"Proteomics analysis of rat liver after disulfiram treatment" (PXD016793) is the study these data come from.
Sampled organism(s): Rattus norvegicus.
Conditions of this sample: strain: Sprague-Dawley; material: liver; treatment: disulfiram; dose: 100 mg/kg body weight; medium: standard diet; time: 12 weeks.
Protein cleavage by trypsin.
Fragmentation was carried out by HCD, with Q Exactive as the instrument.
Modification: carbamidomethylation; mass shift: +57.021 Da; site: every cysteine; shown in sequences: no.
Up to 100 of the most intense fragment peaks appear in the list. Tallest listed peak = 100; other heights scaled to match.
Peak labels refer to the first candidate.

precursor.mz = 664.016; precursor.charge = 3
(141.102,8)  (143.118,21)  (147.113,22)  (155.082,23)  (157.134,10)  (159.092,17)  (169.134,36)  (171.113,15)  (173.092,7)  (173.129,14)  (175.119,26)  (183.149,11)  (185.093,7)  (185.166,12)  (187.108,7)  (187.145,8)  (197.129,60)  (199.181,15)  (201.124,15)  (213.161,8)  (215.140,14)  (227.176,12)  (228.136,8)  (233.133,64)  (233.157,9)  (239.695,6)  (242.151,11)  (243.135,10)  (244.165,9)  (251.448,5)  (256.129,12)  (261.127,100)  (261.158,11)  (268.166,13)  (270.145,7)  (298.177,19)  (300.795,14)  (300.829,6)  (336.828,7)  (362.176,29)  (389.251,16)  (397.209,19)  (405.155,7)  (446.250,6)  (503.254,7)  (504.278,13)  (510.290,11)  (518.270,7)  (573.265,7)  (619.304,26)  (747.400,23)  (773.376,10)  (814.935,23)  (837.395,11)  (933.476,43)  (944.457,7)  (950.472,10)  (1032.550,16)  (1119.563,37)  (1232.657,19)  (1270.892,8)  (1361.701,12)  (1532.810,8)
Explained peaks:
GI-CO internal 143.118
PG internal 155.082
W immonium 159.092
GI internal 171.113
LS-CO internal 173.129
y1 175.119
SV internal 187.108
LT-CO internal 187.145
b2-CH4SO 197.129
LS internal 201.124
LT internal 215.140
a2 233.133
IE internal 243.135
TPG internal 256.129
b2 261.127
PGI internal 268.166
b3-CH4SO 298.177
b3 362.176
y3 389.251
PGIE internal 397.209
y4 504.278
PGIEL internal 510.290
y5 619.304
y6 747.400
y14++ 814.935
y7 933.476
y8 1032.550
y9 1119.563
y10 1232.657
y11 1361.701
ID: M(+15.99)LTPGIELSVWKDDLTR
Confidence in the match: firm, 99%
Calculated mass: 1989.0241 Da | Share of listed intensity explained: 69% | Backbone bonds with an ion: 12 of 16 | Source protein: Poly (ADP-ribose) polymerase family, member 9 (Parp9, A0A8I6AD67) | Order taken from the database: M1-L2, P4-I6, L15-T16